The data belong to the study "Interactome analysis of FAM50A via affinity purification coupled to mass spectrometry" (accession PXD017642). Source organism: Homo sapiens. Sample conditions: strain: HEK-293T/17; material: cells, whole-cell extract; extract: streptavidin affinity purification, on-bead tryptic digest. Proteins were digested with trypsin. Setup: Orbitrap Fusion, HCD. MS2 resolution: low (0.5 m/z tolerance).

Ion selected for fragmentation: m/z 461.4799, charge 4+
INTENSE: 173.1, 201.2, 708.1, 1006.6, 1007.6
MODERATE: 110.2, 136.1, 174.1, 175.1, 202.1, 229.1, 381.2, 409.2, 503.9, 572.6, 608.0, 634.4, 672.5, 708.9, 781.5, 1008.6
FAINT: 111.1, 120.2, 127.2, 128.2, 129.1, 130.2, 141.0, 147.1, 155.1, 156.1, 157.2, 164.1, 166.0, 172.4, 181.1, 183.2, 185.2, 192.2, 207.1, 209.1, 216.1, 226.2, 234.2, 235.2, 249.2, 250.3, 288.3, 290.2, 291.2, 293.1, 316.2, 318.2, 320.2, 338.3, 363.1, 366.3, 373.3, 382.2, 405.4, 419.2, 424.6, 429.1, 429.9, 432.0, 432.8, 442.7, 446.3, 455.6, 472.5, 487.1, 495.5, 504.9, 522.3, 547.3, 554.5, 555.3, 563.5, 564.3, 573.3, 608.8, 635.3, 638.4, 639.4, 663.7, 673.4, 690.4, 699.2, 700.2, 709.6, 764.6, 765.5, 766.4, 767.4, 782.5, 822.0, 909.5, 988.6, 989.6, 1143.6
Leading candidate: SLDIAEAHPQFSKEDR
Estimated probability: 0.99
Mods: none; Chemical formula: C79H123N23O28; Monoisotopic mass: 1841.8908 Da; Precursor error: -0.2 ppm; Explained intensity: 61%; Protein's organism: Homo sapiens; Observed mass: 1841.890 Da; Residues whose order the peaks leave open: S1-L2, K13-E14
Assigned peaks: imm H at 110.2; imm F at 120.2; a2 at 173.1; y1 at 175.1; b2-18 at 183.2; b2 at 201.2; y2 at 290.2; b3 at 316.2; y8^2 at 503.9; y4 at 547.3; y9-18^2 at 563.5; y9^2 at 572.6; y10^2 at 608.0; y5 at 634.4; y5 isotope at 635.3; y11^2 at 672.5; y12^2 at 708.1; y6 at 781.5; y6 isotope at 782.5; y14^2 at 822.0; y7 at 909.5; y8 at 1006.6; y8 isotope at 1007.6; y9 at 1143.6